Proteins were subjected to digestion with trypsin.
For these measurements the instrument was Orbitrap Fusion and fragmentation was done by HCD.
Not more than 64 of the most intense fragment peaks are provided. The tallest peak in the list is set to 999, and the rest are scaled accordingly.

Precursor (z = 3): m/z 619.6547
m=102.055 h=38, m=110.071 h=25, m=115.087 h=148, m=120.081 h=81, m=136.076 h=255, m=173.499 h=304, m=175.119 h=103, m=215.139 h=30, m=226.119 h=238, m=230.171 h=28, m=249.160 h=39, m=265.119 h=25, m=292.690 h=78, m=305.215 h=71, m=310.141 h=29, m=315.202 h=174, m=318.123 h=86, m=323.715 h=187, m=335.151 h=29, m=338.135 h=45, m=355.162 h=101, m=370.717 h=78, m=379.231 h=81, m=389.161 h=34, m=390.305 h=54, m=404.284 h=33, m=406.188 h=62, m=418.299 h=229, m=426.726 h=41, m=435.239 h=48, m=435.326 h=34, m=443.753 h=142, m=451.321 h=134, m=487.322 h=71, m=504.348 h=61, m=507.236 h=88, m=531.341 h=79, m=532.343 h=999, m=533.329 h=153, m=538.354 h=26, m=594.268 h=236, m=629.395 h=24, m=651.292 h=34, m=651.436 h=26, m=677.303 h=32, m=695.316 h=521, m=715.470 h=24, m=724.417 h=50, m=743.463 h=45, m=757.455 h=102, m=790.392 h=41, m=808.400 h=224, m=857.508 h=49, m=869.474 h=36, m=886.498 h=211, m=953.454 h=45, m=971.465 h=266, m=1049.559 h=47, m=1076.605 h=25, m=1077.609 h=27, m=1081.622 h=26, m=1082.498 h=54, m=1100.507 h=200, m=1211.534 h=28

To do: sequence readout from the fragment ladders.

Precursor (3+) at m/z 619.6547: neutral mass 1855.942 Da.

The y-ion series, read from the C-terminus, with a start of 19.018 (water plus a proton):
y1 175.119: +156.101 = R
y2 335.151: +160.032 = C(+57.02)
y3 406.188: +71.037 = A
y4 507.236: +101.048 = T
y5 594.268: +87.032 = S
y6 695.316: +101.048 = T
y7 808.400: +113.084 = L/I
y8 971.465: +163.065 = Y
y9 1100.507: +129.042 = E
Interval from the last y ion to the full peptide (MH+): 756.44 = residues left unassigned

Stepping through the b ions from the N-terminus, beginning from a proton (1.007):
b1 418.299: +417.292 = L/I with the terminal +304.21
b2 532.343: +114.044 = N
b3 629.395: +97.052 = P
b4 757.455: +128.060 = Q
b5 886.498: +129.043 = E
b6 1049.559: +163.061 = Y

The assignment is (tmtpro)-LNPQEYLTSTAC(cam)R, and calculation gives its mass as 1855.942 Da. Telling L from I takes more than these masses.

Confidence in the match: very high, 99%
Peak assignments:
y1: 175.119
y2: 335.151
y3: 406.188
y4: 507.236
y5: 594.268
y6: 695.316
y7: 808.400
y8: 971.465
y9: 1100.507
b1: 418.299
b2: 532.343
b3: 629.395
b4: 757.455
b5: 886.498
b6: 1049.559
y2-NH3: 318.123
y3-NH3: 389.161
y6-H2O: 677.303
y7-H2O: 790.392
y8-H2O: 953.454
y9-H2O: 1082.498
y10-NH3: 1211.534
b5-NH3: 869.474
a1: 390.305
a2: 504.348
internal LT: 215.139
internal PQ: 226.119
internal PQE: 355.162
immonium E: 102.055
immonium Y: 136.076
tag ion: 305.215